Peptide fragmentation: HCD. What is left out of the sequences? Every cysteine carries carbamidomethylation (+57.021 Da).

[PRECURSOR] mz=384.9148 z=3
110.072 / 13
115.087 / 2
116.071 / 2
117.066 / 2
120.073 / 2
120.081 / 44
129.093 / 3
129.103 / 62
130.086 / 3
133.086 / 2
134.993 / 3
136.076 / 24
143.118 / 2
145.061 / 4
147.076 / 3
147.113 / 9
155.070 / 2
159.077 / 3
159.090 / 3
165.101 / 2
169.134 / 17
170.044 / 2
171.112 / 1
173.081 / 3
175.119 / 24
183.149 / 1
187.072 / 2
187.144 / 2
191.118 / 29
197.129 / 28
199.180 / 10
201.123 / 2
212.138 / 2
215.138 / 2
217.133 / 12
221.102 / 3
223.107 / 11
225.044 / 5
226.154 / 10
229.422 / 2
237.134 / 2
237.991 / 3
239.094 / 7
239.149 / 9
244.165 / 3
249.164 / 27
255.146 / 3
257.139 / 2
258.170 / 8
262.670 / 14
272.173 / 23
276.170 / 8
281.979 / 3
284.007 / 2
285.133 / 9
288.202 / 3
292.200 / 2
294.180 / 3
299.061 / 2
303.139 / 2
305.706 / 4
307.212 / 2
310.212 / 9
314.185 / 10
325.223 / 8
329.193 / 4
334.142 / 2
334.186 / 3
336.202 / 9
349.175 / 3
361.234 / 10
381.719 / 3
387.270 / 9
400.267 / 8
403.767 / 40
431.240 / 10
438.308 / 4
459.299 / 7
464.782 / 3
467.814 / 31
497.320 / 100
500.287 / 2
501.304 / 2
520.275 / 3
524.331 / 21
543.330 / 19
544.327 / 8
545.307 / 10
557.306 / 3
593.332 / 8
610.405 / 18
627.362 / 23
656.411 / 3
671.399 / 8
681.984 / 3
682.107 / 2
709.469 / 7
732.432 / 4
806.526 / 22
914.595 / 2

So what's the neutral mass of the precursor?
Subtract 1.00728 from the m/z and multiply the result by 3: 1151.723 Da.

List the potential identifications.
#1 AFKPVLPKPR | firm

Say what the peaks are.
120.081 imm F; 165.101 b3-H2O²⁺; 169.134 internal-PV-CO; 175.119 y1; 191.118 a2; 197.129 internal-PV; 226.154 internal-KP; 249.164 y4²⁺; 255.146 y2-NH3; 272.173 y2; 276.170 internal-FK; 305.706 y5²⁺; 310.212 internal-PVL; 325.223 internal-KPV; 361.234 y9³⁺; 400.267 y3; 403.767 y7²⁺; 438.308 internal-KPVL; 459.299 y8-NH3²⁺; 467.814 y8²⁺; 497.320 y4; 543.330 b5; 610.405 y5; 656.411 b6; 709.469 y6; 806.526 y7